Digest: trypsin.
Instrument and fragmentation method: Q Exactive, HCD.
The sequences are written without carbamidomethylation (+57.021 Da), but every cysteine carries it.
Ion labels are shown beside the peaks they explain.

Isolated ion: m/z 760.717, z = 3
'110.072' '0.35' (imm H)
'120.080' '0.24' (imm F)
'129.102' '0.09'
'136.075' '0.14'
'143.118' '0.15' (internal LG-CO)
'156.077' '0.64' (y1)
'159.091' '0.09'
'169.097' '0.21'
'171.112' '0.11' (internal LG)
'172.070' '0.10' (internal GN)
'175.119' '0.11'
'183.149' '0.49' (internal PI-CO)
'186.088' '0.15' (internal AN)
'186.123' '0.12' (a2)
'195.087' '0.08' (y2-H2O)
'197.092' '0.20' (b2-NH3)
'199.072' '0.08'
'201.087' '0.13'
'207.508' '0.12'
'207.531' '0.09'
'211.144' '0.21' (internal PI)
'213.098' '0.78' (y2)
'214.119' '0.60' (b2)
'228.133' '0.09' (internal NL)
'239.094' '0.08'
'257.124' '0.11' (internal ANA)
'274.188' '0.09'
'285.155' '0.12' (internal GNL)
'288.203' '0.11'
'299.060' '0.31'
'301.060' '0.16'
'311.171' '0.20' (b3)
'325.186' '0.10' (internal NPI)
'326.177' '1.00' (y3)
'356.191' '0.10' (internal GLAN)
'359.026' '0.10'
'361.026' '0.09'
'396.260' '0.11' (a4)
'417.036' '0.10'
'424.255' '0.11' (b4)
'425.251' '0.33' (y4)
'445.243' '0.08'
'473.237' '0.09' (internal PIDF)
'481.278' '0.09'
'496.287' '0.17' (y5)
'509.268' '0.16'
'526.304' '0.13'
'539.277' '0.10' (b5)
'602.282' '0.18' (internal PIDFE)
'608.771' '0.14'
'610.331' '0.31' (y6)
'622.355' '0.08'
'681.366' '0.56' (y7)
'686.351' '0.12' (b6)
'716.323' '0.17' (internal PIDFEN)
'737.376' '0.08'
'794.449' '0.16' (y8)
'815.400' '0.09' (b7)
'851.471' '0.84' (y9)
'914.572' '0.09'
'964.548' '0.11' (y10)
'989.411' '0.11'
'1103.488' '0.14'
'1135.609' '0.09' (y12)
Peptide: VNPIDFENSEGNLGLANAVLGH
Probability: 99%
Mods: none | Formula: C99H154N28O34 | Cleavages seen: 17 of 21 | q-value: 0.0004 | Observed mass: 2279.129 Da | Cleavage: one end was not made by the enzyme | Order taken from the database: V1-N2, N8-E10, G11-N12